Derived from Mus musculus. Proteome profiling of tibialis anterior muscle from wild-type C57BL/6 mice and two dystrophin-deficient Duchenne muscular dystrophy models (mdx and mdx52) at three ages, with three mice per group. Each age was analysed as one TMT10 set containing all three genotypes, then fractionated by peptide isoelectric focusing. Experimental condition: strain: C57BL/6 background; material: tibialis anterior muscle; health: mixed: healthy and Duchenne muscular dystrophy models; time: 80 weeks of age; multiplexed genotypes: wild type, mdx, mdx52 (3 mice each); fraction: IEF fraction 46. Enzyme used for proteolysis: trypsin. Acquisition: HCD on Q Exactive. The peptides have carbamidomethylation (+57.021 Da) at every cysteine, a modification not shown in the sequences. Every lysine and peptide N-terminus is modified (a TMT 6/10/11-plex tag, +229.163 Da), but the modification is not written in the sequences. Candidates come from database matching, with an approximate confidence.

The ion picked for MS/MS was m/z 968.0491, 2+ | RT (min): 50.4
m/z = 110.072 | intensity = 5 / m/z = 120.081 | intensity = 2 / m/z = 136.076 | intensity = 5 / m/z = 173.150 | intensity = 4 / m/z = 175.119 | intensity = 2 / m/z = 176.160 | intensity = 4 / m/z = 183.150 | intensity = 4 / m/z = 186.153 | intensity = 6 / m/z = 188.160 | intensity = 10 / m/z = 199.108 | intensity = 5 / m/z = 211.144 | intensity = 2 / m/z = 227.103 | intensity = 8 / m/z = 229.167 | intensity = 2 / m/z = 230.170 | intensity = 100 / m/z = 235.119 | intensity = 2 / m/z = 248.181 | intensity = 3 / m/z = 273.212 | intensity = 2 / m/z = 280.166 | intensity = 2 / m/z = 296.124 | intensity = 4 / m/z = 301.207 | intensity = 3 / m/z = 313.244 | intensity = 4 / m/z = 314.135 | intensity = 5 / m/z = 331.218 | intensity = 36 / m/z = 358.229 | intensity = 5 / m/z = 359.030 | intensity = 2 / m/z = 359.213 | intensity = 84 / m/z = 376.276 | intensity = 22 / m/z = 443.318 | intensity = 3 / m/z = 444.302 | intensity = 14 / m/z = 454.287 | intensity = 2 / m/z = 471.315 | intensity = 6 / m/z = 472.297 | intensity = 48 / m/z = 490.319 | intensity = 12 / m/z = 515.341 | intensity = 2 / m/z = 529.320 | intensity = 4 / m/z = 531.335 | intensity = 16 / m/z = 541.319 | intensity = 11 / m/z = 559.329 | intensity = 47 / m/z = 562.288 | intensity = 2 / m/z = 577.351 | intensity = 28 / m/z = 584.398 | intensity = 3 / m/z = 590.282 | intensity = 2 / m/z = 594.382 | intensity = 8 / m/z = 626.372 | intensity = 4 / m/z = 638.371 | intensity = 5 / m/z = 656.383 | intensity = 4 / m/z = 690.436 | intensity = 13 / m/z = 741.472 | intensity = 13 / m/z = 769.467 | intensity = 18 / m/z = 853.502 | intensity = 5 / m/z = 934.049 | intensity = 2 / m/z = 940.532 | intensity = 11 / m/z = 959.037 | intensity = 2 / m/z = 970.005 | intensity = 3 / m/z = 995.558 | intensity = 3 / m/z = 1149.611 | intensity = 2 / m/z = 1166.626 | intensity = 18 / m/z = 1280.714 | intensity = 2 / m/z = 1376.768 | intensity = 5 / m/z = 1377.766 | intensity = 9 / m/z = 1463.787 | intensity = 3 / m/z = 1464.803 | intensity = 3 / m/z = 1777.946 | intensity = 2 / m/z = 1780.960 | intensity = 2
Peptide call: ELSPLPESYLSNK
Estimated confidence: almost certain, 99%
Modifications: only the fixed ones
Chemical formula: C82[13C]8H145N17[15N]2O27
Precursor error: +3.6 ppm
From protein: Acyl-coenzyme A diphosphatase FITM2 (Fitm2, P59266)
Protein positions: 40-52
Organism: Mus musculus
Precursor neutral mass: 1934.084 Da
Order not fixed by the main ion series: P6-E7
Assigned peaks:
mz,ion
376.28,y1 +K
490.32,y2 +N
577.35,y3 +S
690.44,y4 +L
853.50,y5 +Y
940.53,y6 +S
1166.63,y8 +PE
1376.77,y10 +PL
1463.79,y11 +S
359.21,b1 +E
472.30,b2 +L
559.33,b3 +S
656.38,b4 +P
769.47,b5 +L
995.56,b7 +PE
454.29,b2-H2O
541.32,b3-H2O
638.37,b4-H2O
331.22,a1
444.30,a2
531.34,a3
741.47,a5
959.04,precursor-H2O²⁺
183.15,int(PL-CO)
199.11,int(PE-CO)
211.14,int(PL)
227.10,int(PE)
296.12,int(PES-H2O)
314.14,int(PES)
590.28,int(PESYL)
136.08,immonium Y
230.17,intact tag
1464.80,y11 iso1